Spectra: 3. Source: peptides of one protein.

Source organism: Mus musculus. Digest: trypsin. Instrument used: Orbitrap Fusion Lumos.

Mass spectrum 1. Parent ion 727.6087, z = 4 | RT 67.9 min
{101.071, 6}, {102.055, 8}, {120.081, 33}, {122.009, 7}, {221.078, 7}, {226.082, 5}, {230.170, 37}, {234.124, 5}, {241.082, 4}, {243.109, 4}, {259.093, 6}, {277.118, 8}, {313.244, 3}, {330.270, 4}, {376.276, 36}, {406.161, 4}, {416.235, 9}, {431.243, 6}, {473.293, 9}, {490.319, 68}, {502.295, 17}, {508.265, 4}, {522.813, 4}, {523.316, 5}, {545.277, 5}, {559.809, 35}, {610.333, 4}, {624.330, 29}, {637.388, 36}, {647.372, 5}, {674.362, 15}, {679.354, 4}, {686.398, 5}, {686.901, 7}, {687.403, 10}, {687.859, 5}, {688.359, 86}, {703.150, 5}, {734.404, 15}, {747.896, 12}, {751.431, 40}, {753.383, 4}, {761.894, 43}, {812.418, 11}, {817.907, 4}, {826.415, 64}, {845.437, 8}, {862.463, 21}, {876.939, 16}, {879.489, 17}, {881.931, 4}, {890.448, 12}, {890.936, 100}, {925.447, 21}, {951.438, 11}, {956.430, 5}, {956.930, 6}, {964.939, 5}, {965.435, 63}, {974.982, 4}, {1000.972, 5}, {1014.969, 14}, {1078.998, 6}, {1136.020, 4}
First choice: (tmt)-ADETK(tmt)DEQFEQ(deam)C(mmts)VQNFNK(tmt) (0.98)
Explained peaks: 101.071 = imm. Q, 102.055 = imm. E, 120.081 = imm. F, 230.170 = intact tag, 241.082 = EQ(deam)-H2O internal, 243.109 = QN internal, 259.093 = EQ(deam) internal, 277.118 = FE internal, 376.276 = y(1), 406.161 = FEQ(deam) internal, 416.235 = b(2), 473.293 = y(2)-NH3, 490.319 = y(2), 502.295 = b(5)²⁺, 545.277 = b(3), 559.809 = b(6)²⁺, 624.330 = b(7)²⁺, 637.388 = y(3), 679.354 = b(8)-H2O²⁺, 688.359 = b(8)²⁺, 734.404 = y(4)-NH3, 751.431 = y(4), 753.383 = b(9)-NH3²⁺, 761.894 = b(9)²⁺, 817.907 = b(10)-NH3²⁺, 826.415 = b(10)²⁺, 862.463 = y(5)-NH3, 879.489 = y(5), 881.931 = b(11)-H2O²⁺, 890.936 = b(11)²⁺, 956.430 = b(12)-H2O²⁺, 956.930 = b(12)-NH3²⁺, 965.435 = b(12)²⁺, 1014.969 = b(13)²⁺, 1078.998 = b(14)²⁺, 1136.020 = b(15)²⁺

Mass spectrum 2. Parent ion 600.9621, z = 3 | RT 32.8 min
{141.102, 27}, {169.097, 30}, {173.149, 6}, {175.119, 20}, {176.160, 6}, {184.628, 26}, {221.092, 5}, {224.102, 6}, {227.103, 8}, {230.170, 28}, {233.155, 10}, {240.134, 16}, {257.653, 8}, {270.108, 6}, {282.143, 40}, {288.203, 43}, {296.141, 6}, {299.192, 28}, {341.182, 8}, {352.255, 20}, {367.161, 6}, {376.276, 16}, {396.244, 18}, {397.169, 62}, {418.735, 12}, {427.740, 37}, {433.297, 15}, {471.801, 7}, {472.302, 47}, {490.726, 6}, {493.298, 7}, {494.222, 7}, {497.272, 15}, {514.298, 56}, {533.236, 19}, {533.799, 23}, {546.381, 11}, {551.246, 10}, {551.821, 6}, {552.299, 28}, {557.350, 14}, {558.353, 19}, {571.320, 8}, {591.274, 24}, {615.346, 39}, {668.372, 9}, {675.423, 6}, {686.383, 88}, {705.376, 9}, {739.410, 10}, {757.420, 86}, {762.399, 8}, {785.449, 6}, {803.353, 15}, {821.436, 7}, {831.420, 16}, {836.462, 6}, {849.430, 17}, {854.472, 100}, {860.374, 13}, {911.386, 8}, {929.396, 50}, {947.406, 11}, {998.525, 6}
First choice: (tmt)-S(ph)PPPDGSPAATPEIR (0.99)
Explained peaks: 141.102 = PA-CO internal, 169.097 = PA internal, 175.119 = y(1), 227.103 = PE internal, 230.170 = intact tag, 240.134 = PAA internal, 257.653 = y(4)²⁺, 270.108 = PDG internal, 288.203 = y(2), 341.182 = PAAT internal, 367.161 = PPDG internal, 396.244 = b(2)-H3PO4, 397.169 = b(1), 418.735 = y(8)-H2O²⁺, 427.740 = y(8)²⁺, 493.298 = b(3)-H3PO4, 494.222 = b(2), 497.272 = y(4)-NH3, 514.298 = y(4), 551.246 = PPPDGS internal, 591.274 = b(3), 615.346 = y(5), 668.372 = y(6)-H2O, 686.383 = y(6), 705.376 = b(5)-H3PO4, 739.410 = y(7)-H2O, 757.420 = y(7), 762.399 = b(6)-H3PO4, 803.353 = b(5), 836.462 = y(8)-H2O, 849.430 = b(7)-H3PO4, 854.472 = y(8), 860.374 = b(6), 929.396 = b(7)-H2O, 947.406 = b(7), 998.525 = y(10)

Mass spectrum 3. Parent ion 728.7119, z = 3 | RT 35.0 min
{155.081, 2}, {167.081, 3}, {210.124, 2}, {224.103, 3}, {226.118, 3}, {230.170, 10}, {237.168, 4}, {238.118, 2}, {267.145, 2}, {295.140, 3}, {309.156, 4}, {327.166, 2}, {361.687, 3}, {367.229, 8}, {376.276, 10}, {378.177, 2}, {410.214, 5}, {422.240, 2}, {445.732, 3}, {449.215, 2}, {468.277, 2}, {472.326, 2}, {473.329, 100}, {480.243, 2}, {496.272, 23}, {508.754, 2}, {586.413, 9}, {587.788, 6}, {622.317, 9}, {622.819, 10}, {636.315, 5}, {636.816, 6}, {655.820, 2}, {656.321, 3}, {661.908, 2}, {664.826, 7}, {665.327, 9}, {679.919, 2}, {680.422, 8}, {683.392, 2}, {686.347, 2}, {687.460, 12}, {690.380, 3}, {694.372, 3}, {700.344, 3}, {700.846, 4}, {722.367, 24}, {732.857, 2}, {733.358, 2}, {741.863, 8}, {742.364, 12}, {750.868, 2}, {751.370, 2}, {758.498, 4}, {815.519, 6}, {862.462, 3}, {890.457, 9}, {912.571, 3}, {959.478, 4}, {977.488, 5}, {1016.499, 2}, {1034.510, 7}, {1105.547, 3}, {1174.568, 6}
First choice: (tmt)-HEPEPASGAS(ph)PGATIPK(tmt) (0.98)
Explained peaks: 155.081 = PG internal, 226.118 = PGA internal, 230.170 = intact tag, 237.168 = y(2)²⁺, 327.166 = PGAT internal, 361.687 = b(4)²⁺, 367.229 = b(1), 376.276 = y(1), 410.214 = b(5)²⁺, 445.732 = b(6)²⁺, 468.277 = a(2), 473.329 = y(2), 480.243 = b(7)-H2O²⁺, 496.272 = b(2), 508.754 = b(8)-H2O²⁺, 586.413 = y(3), 587.788 = b(10)-H3PO4²⁺, 636.315 = b(11)-H3PO4²⁺, 636.816 = b(11)-H3PO4²⁺ M+1, 664.826 = b(12)-H3PO4²⁺, 665.327 = b(12)-H3PO4²⁺ M+1, 687.460 = y(4), 694.372 = a(4), 700.344 = b(13)-H3PO4²⁺, 700.846 = b(13)-H3PO4²⁺ M+1, 722.367 = b(4), 750.868 = b(14)-H3PO4²⁺, 751.370 = b(14)-H3PO4²⁺ M+1, 758.498 = y(5), 815.519 = y(6), 862.462 = a(6), 890.457 = b(6), 912.571 = y(7), 959.478 = b(7)-H2O, 977.488 = b(7), 1016.499 = b(8)-H2O, 1034.510 = b(8), 1105.547 = b(9), 1174.568 = b(10)-H3PO4

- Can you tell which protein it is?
  Myc box-dependent-interacting protein 1 (Bin1, O08539).

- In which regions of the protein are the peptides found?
  ADETKDEQFEQCVQNFNK (36-53), SPPPDGSPAATPEIR (298-312), HEPEPASGASPGATIPK (315-331).

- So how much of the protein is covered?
  50 out of 588 residues (9%).